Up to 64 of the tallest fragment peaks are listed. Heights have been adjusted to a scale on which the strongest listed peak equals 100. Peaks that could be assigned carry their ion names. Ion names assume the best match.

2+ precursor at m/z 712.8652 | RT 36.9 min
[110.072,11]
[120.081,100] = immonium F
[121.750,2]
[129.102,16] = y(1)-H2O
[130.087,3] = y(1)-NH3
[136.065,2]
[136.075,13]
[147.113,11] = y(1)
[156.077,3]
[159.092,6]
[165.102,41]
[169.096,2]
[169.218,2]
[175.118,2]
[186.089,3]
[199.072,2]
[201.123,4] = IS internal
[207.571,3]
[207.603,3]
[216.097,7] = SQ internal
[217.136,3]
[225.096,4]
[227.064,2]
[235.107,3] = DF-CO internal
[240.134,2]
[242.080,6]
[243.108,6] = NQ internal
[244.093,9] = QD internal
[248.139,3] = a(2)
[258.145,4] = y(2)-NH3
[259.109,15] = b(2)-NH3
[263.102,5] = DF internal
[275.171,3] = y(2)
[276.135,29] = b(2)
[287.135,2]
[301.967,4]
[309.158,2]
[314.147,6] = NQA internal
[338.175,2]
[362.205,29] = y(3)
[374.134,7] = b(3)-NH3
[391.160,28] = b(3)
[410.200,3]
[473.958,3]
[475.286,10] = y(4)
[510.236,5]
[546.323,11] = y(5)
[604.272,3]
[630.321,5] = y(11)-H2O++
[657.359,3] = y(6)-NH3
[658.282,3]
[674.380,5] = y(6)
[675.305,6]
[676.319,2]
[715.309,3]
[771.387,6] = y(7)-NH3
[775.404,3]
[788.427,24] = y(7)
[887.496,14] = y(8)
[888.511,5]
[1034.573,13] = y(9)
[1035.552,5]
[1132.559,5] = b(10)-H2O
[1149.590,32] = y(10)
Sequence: FQDFVNQAISQK, probability 0.99
Mods: none
Chemical formula: C64H97N17O20
Backbone bonds with an ion: 10 of 11
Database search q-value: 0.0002
Neutral mass: 1423.716 Da
Order taken from the database: F1-Q2

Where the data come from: Proteins were subjected to digestion with trypsin. Instrument: Q Exactive; fragmentation: HCD.